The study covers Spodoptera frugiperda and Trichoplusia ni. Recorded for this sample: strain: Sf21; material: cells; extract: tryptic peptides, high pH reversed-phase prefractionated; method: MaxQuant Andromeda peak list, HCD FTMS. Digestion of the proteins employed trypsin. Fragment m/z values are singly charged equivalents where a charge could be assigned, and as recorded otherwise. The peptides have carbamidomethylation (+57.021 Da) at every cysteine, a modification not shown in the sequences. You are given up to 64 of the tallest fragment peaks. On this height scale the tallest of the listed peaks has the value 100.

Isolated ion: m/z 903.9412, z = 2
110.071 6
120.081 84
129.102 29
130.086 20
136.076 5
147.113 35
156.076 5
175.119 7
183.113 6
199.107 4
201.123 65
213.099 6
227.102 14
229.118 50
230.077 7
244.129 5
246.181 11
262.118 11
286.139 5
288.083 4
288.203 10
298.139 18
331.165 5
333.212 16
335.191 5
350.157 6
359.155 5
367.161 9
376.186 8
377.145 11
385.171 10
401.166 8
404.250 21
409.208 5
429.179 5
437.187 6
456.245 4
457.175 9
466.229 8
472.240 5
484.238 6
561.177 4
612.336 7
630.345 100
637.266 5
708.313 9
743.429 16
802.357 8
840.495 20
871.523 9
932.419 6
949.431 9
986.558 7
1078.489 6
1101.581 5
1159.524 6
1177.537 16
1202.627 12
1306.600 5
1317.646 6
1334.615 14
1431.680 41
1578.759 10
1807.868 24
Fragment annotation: immonium F at 120.081, y1-H2O at 129.102, y1-NH3 at 130.086, y1 at 147.113, internal-PE-CO at 199.107, a2 at 201.123, internal-PE at 227.102, b2 at 229.118, internal-ND at 230.077, internal-DK at 244.129, y2 at 246.181, internal-FN at 262.118, internal-PEA at 298.139, y3 at 333.212, internal-DDK at 359.155, b3 at 376.186, internal-FND at 377.145, internal-PEAS at 385.171, y4 at 404.250, internal-DDKI at 472.240, internal-PEASV at 484.238, y6-H2O at 612.336, y6 at 630.345, y7 at 743.429, y8 at 871.523, y9 at 986.558, y10 at 1101.581, b10-H2O at 1159.524, b10 at 1177.537, y11 at 1202.627, y12 at 1317.646, y14 at 1578.759
Match: DLFNDTDDKIPEASVK
Assignment confidence: confident, 99%
Modified residues: none
Formula: C78H123N19O30
Precursor error: -0.3 ppm
Backbone bonds with an ion: 13 of 15
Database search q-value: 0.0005
Order not shown by the fragments: D1-L2, P11-E12